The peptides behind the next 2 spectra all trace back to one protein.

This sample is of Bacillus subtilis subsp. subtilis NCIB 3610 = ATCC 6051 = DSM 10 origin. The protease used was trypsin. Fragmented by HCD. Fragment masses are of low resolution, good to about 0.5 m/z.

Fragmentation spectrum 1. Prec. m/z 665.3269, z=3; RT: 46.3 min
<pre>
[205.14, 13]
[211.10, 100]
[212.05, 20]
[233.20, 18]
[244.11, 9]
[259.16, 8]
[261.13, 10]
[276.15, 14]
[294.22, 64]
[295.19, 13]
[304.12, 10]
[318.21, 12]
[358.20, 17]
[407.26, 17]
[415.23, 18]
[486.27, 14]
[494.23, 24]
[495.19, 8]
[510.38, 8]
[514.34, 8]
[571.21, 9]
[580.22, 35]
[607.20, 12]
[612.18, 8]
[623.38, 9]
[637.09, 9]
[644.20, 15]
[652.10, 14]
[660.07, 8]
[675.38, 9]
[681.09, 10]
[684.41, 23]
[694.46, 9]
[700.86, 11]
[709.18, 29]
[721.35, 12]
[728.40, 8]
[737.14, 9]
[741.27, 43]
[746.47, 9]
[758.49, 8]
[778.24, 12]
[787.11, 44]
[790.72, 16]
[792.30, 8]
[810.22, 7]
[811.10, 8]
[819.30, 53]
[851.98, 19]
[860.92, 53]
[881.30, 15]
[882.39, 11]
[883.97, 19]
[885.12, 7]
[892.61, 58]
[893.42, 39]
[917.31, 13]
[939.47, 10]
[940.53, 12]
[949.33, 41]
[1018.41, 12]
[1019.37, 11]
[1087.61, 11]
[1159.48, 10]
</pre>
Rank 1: PLFGVNGSGM[+15.9949]HC[+57.0215]NLSLFK - confident
Peak labels:
<pre>
[205.14, 13] <?>
[211.10, 100] <b2>
[212.05, 20] <?>
[233.20, 18] <?>
[244.11, 9] <?>
[259.16, 8] <?>
[261.13, 10] <?>
[276.15, 14] <y2-H2O>
[294.22, 64] <y2>
[295.19, 13] <?>
[304.12, 10] <?>
[318.21, 12] <?>
[358.20, 17] <b3>
[407.26, 17] <y3>
[415.23, 18] <b4>
[486.27, 14] <a5>
[494.23, 24] <y4>
[495.19, 8] <y4 iso1>
[510.38, 8] <?>
[514.34, 8] <b5>
[571.21, 9] <?>
[580.22, 35] <?>
[607.20, 12] <?>
[612.18, 8] <y10++>
[623.38, 9] <?>
[637.09, 9] <?>
[644.20, 15] <?>
[652.10, 14] <?>
[660.07, 8] <?>
[675.38, 9] <?>
[681.09, 10] <?>
[684.41, 23] <?>
[694.46, 9] <b13++>
[700.86, 11] <?>
[709.18, 29] <?>
[721.35, 12] <y6>
[728.40, 8] <?>
[737.14, 9] <?>
[741.27, 43] <y13++>
[746.47, 9] <?>
[758.49, 8] <?>
[778.24, 12] <?>
[787.11, 44] <?>
[790.72, 16] <?>
[792.30, 8] <?>
[810.22, 7] <?>
[811.10, 8] <?>
[819.30, 53] <y15++>
[851.98, 19] <?>
[860.92, 53] <?>
[881.30, 15] <y7>
[882.39, 11] <?>
[883.97, 19] <?>
[885.12, 7] <?>
[892.61, 58] <y16++>
[893.42, 39] <?>
[917.31, 13] <?>
[939.47, 10] <?>
[940.53, 12] <?>
[949.33, 41] <y17++>
[1018.41, 12] <y8>
[1019.37, 11] <?>
[1087.61, 11] <?>
[1159.48, 10] <?>
</pre>

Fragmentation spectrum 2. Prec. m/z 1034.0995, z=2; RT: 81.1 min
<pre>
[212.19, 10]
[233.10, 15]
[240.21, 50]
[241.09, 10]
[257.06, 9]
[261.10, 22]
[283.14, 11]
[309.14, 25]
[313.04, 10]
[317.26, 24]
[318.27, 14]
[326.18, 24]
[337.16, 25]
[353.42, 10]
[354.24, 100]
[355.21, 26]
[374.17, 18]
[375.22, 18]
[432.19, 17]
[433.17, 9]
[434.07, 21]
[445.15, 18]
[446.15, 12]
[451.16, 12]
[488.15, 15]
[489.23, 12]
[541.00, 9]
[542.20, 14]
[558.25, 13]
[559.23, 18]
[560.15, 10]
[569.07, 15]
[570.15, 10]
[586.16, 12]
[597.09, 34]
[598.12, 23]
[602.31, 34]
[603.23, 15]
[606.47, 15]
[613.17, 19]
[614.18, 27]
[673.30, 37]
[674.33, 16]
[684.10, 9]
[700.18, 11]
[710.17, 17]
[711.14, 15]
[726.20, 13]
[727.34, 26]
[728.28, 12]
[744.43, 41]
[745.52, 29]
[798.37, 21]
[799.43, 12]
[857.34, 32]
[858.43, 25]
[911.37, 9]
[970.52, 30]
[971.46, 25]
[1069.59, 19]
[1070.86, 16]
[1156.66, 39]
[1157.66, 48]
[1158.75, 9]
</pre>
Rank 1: PAANPYLALSVLLAAGLDGIK - confident
Peak labels:
<pre>
[212.19, 10] <a3>
[233.10, 15] <?>
[240.21, 50] <b3>
[241.09, 10] <?>
[257.06, 9] <?>
[261.10, 22] <?>
[283.14, 11] <?>
[309.14, 25] <?>
[313.04, 10] <?>
[317.26, 24] <y3>
[318.27, 14] <?>
[326.18, 24] <a4>
[337.16, 25] <b4-NH3>
[353.42, 10] <?>
[354.24, 100] <b4>
[355.21, 26] <b4 iso1>
[374.17, 18] <?>
[375.22, 18] <?>
[432.19, 17] <y4>
[433.17, 9] <?>
[434.07, 21] <b5-NH3>
[445.15, 18] <?>
[446.15, 12] <?>
[451.16, 12] <b5>
[488.15, 15] <?>
[489.23, 12] <?>
[541.00, 9] <?>
[542.20, 14] <?>
[558.25, 13] <?>
[559.23, 18] <?>
[560.15, 10] <?>
[569.07, 15] <?>
[570.15, 10] <?>
[586.16, 12] <a6>
[597.09, 34] <?>
[598.12, 23] <?>
[602.31, 34] <y6>
[603.23, 15] <y6 iso1>
[606.47, 15] <?>
[613.17, 19] <?>
[614.18, 27] <b6>
[673.30, 37] <y7>
[674.33, 16] <y7 iso1>
[684.10, 9] <?>
[700.18, 11] <?>
[710.17, 17] <?>
[711.14, 15] <?>
[726.20, 13] <?>
[727.34, 26] <b7>
[728.28, 12] <b7 iso1>
[744.43, 41] <y8>
[745.52, 29] <?>
[798.37, 21] <b8>
[799.43, 12] <b8 iso1>
[857.34, 32] <y9 or y17++>
[858.43, 25] <?>
[911.37, 9] <b9>
[970.52, 30] <y10>
[971.46, 25] <?>
[1069.59, 19] <y11>
[1070.86, 16] <?>
[1156.66, 39] <y12>
[1157.66, 48] <?>
[1158.75, 9] <?>
</pre>

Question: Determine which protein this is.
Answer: Glutamine synthetase (glnA, P12425).

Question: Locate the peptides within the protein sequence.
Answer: PLFGVNGSGMHCNLSLFK (235-252), PAANPYLALSVLLAAGLDGIK (339-359).

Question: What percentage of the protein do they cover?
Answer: 39 of 444 residues covered (9%).